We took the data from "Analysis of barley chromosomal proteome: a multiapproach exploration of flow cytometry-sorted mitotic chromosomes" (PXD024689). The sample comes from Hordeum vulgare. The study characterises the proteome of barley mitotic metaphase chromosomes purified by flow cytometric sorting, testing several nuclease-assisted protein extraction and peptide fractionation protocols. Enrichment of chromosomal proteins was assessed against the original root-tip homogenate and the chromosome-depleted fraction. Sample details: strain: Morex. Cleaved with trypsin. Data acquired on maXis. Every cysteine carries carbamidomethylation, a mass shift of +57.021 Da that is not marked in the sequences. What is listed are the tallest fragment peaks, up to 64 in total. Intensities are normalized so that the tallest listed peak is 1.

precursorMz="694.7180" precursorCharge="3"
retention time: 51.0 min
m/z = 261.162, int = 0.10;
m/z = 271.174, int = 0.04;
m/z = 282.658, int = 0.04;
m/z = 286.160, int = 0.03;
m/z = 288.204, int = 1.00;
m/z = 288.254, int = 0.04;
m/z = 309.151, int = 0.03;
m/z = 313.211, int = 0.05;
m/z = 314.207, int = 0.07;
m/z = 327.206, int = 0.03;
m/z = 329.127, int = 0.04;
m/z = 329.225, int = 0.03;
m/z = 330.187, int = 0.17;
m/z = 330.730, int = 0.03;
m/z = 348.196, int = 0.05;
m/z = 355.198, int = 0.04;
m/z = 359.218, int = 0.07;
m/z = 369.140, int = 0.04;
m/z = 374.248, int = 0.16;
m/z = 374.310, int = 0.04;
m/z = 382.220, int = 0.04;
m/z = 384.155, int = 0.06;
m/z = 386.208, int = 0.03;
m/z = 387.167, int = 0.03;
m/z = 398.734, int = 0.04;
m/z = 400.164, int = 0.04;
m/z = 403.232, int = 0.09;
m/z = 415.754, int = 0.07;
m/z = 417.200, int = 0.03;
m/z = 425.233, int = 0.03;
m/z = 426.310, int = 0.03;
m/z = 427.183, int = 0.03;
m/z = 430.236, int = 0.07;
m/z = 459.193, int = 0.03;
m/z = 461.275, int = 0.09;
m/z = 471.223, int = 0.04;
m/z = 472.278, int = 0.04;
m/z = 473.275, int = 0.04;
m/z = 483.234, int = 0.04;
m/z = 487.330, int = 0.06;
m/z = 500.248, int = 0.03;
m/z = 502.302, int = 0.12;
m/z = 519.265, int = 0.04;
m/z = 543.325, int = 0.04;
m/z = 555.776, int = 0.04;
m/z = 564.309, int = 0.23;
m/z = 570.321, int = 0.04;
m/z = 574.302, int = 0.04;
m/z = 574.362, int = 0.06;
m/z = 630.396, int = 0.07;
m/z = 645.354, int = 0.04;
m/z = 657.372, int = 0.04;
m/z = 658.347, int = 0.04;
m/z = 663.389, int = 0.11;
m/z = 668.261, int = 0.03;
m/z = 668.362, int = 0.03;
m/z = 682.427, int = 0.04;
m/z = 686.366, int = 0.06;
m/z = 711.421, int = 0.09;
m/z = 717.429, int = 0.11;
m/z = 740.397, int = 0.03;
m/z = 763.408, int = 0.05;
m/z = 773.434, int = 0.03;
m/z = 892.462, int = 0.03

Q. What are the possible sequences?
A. LFLLSHPDVDDLSKVDIR
Match probability: 0.99

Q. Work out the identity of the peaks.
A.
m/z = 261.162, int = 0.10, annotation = b2;
m/z = 271.174, int = 0.04, annotation = y2-NH3;
m/z = 282.658, int = 0.04, annotation = unassigned;
m/z = 286.160, int = 0.03, annotation = unassigned;
m/z = 288.204, int = 1.00, annotation = y2;
m/z = 288.254, int = 0.04, annotation = unassigned;
m/z = 309.151, int = 0.03, annotation = unassigned;
m/z = 313.211, int = 0.05, annotation = unassigned;
m/z = 314.207, int = 0.07, annotation = internal LLS;
m/z = 327.206, int = 0.03, annotation = unassigned;
m/z = 329.127, int = 0.04, annotation = unassigned;
m/z = 329.225, int = 0.03, annotation = unassigned;
m/z = 330.187, int = 0.17, annotation = unassigned;
m/z = 330.730, int = 0.03, annotation = unassigned;
m/z = 348.196, int = 0.05, annotation = unassigned;
m/z = 355.198, int = 0.04, annotation = unassigned;
m/z = 359.218, int = 0.07, annotation = y6²⁺;
m/z = 369.140, int = 0.04, annotation = unassigned;
m/z = 374.248, int = 0.16, annotation = b3;
m/z = 374.310, int = 0.04, annotation = unassigned;
m/z = 382.220, int = 0.04, annotation = unassigned;
m/z = 384.155, int = 0.06, annotation = unassigned;
m/z = 386.208, int = 0.03, annotation = y3-NH3;
m/z = 387.167, int = 0.03, annotation = unassigned;
m/z = 398.734, int = 0.04, annotation = unassigned;
m/z = 400.164, int = 0.04, annotation = unassigned;
m/z = 403.232, int = 0.09, annotation = y3;
m/z = 415.754, int = 0.07, annotation = unassigned;
m/z = 417.200, int = 0.03, annotation = unassigned;
m/z = 425.233, int = 0.03, annotation = unassigned;
m/z = 426.310, int = 0.03, annotation = unassigned;
m/z = 427.183, int = 0.03, annotation = internal PDVD;
m/z = 430.236, int = 0.07, annotation = unassigned;
m/z = 459.193, int = 0.03, annotation = unassigned;
m/z = 461.275, int = 0.09, annotation = internal FLLS;
m/z = 471.223, int = 0.04, annotation = unassigned;
m/z = 472.278, int = 0.04, annotation = unassigned;
m/z = 473.275, int = 0.04, annotation = y8²⁺;
m/z = 483.234, int = 0.04, annotation = unassigned;
m/z = 487.330, int = 0.06, annotation = b4;
m/z = 500.248, int = 0.03, annotation = unassigned;
m/z = 502.302, int = 0.12, annotation = y4;
m/z = 519.265, int = 0.04, annotation = unassigned;
m/z = 543.325, int = 0.04, annotation = unassigned;
m/z = 555.776, int = 0.04, annotation = unassigned;
m/z = 564.309, int = 0.23, annotation = unassigned;
m/z = 570.321, int = 0.04, annotation = unassigned;
m/z = 574.302, int = 0.04, annotation = unassigned;
m/z = 574.362, int = 0.06, annotation = b5;
m/z = 630.396, int = 0.07, annotation = y5;
m/z = 645.354, int = 0.04, annotation = unassigned;
m/z = 657.372, int = 0.04, annotation = unassigned;
m/z = 658.347, int = 0.04, annotation = unassigned;
m/z = 663.389, int = 0.11, annotation = unassigned;
m/z = 668.261, int = 0.03, annotation = unassigned;
m/z = 668.362, int = 0.03, annotation = unassigned;
m/z = 682.427, int = 0.04, annotation = unassigned;
m/z = 686.366, int = 0.06, annotation = y12²⁺;
m/z = 711.421, int = 0.09, annotation = b6;
m/z = 717.429, int = 0.11, annotation = y6;
m/z = 740.397, int = 0.03, annotation = unassigned;
m/z = 763.408, int = 0.05, annotation = unassigned;
m/z = 773.434, int = 0.03, annotation = unassigned;
m/z = 892.462, int = 0.03, annotation = unassigned

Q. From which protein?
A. 26S proteasome regulatory subunit RPN7 (LOC123405553, F2CRI6), residues 27 to 44.

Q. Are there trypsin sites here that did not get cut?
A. 1 left uncut: after K14.

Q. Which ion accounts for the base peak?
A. For m/z 288.204, the assignment is y2: the last 2 residues (IR), charge 1+.

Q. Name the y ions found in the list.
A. y2, y3, y4, y5, y6, y8 and y12.